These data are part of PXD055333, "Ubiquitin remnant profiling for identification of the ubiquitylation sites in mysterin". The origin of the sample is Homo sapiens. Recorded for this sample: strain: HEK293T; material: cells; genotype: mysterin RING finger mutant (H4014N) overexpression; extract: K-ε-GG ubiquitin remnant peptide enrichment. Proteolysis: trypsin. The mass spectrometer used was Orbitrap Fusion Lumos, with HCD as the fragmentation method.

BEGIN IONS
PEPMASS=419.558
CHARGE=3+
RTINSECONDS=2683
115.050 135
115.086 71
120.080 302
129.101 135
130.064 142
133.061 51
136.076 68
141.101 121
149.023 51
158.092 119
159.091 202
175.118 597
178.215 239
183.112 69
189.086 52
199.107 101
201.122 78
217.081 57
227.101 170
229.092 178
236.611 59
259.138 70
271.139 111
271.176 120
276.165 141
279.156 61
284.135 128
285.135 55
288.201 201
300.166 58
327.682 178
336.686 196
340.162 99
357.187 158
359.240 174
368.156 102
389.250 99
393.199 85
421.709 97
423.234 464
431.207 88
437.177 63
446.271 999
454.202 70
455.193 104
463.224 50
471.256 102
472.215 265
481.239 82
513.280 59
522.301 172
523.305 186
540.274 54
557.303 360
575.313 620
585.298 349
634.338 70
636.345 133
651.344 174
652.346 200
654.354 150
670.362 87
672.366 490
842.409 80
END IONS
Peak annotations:
175.12 y1
288.20 y2
359.24 y3
446.27 y4
575.31 y5
672.37 y6
336.69 y6(2+)
357.19 b2
472.22 b3
236.61 b3(2+)
585.30 b4
158.09 y1-NH3
271.18 y2-NH3
557.30 y5-H2O
279.16 y5-H2O(2+)
654.35 y6-H2O
327.68 y6-H2O(2+)
340.16 b2-NH3
454.20 b3-H2O
189.09 internal ES-CO
199.11 internal PE-CO
217.08 internal ES
227.10 internal PE
471.26 internal K[GG]DL
Candidate: NK[GG]DLPESALR
Match confidence: very high, 99%
Other possibilities: nothing close
Modified residues: a diglycine remnant of ubiquitin on K2
Monoisotopic mass: 1255.6521 Da
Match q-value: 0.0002
Protein: Bifunctional purine biosynthesis protein ATIC (ATIC, P31939)
Location: 407-416
Observed mass: 1255.652 Da
Residues whose order the peaks leave open: N1-K2